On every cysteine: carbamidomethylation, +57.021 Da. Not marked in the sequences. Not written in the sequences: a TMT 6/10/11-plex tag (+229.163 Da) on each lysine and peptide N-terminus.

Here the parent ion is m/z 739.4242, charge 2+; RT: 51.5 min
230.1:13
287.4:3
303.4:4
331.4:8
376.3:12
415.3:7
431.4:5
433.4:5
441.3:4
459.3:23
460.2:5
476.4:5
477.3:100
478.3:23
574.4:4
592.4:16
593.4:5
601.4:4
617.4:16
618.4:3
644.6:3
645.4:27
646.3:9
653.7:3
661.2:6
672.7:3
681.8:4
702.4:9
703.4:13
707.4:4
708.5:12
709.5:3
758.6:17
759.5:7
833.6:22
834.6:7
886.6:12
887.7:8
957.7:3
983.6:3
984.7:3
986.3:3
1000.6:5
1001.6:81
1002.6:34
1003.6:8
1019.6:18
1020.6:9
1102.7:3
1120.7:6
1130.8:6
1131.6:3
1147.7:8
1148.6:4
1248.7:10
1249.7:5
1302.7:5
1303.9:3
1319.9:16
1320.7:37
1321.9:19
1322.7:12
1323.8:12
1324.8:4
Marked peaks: 303.4 [a1], 331.4 [b1], 376.3 [y1], 431.4 [a2], 441.3 [b2-H2O], 459.3 [b2], 460.2 [b2 M+1], 477.3 [y2], 478.3 [y2 M+1], 592.4 [y3], 593.4 [y3 M+1], 617.4 [a3], 645.4 [b3], 646.3 [b3 M+1], 702.4 [y4-H2O], 703.4 [y4-NH3], 758.6 [b4], 759.5 [b4 M+1], 833.6 [y5], 834.6 [y5 M+1], 886.6 [b5], 887.7 [b5 M+1], 983.6 [b6-H2O], 1001.6 [b6], 1002.6 [b6 M+1], 1019.6 [y6], 1020.6 [y6 M+1], 1102.7 [b7], 1130.8 [y7-NH3], 1131.6 [y7-NH3 M+1], 1147.7 [y7], 1148.6 [y7 M+1]
Rank 1: TQWLQDTK
Assignment confidence: confident, 99%
Other possibilities: nothing close
Molecular formula: C61[13C]8H110N14[15N]2O19
Monoisotopic mass: 1476.8342 Da
Bonds covered: 7 of 7
Species: Pelagomonas calceolata

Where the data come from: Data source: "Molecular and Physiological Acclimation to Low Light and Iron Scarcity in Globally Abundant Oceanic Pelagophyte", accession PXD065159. Sample species: Pelagomonas calceolata. Sample conditions: strain: CCMP1756; material: cells; medium: Aquil synthetic seawater; mixed conditions: iron replete, deplete and resupply at high and low light, day and night, plus pooled reference; fraction: 4. Peptides were produced with trypsin as the protease. These are CID spectra acquired on LTQ Orbitrap Velos. Low-resolution MS/MS; allow 0.5 m/z on fragment masses.